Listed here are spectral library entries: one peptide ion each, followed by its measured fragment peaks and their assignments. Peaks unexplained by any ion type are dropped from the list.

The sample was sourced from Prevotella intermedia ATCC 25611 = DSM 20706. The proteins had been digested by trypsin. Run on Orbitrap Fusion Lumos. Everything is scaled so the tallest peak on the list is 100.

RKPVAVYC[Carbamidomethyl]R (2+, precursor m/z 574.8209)
84.0801	25	imm(K-NH3)
101.1066	5	imm(K)
112.0863	7	imm(R-NH3)
136.0750	11	imm(Y)
157.1077	22	y1-H2O
175.1183	21	y1
268.1762	18	b2-NH3
285.2029	14	b2
318.1224	12	y2-NH3
481.1858	7	y3-NH3
496.7708	6	y8 2+
552.3613	4	b5
565.8141	6	prec-H2O 2+
566.3085	100	prec-NH3 2+
623.4340	5	a6
651.4306	12	b6
668.3168	7	y5
786.4976	6	a7
814.4925	10	b7
864.4396	66	y7
946.5304	4	a8
974.5229	8	b8
992.5350	37	y8
Conf.: secure

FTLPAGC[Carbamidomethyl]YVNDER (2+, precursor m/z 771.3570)
120.0804	28	imm(F)
136.0753	33	imm(Y)
141.1018	14	int PA-CO
169.0967	11	int PA
175.1186	13	y1
215.1388	10	int TL
221.1281	15	a2
226.1188	9	int PAG
231.1125	46	b2-H2O
249.1230	20	b2
304.1613	87	y2
344.1967	19	b3-H2O
386.1479	6	int PAGC[Carbamidomethyl]
401.1774	6	y3-H2O
419.1893	7	y3
533.2315	15	y4
590.7559	71	y10 2+
632.3007	10	y5
647.2995	9	y11 2+
795.3625	12	y6
955.3944	7	y7
1012.4131	40	y8
1083.4498	33	y9
1180.5027	100	y10
1293.5895	6	y11
Conf.: secure